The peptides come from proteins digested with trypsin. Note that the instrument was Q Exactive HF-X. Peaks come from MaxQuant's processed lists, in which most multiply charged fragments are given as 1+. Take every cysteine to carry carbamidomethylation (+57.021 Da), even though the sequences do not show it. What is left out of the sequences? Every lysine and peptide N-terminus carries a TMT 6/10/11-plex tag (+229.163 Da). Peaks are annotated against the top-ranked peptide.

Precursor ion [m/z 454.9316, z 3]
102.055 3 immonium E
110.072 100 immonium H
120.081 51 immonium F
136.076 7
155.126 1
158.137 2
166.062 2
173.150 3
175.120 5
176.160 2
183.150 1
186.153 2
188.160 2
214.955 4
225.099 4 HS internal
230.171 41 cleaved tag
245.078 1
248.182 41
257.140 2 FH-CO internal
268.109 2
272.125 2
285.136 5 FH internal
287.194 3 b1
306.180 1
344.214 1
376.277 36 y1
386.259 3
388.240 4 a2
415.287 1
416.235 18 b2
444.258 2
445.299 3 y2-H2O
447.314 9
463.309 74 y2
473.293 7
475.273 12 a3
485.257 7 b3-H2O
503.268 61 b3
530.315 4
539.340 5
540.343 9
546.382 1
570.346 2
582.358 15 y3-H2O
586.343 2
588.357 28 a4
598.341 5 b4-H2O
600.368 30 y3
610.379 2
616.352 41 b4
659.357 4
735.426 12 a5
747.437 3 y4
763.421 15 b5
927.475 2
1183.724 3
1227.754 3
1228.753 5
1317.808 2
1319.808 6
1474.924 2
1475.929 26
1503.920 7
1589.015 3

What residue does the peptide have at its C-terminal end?
The residue is lysine (K).

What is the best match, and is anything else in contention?
GESLFHSK - 0.99

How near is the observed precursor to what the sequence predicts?
Calc. m/z 454.9309, error +1.5 ppm.

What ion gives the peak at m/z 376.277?
m/z 376.277 = y1; the last residue (K), charge 1+.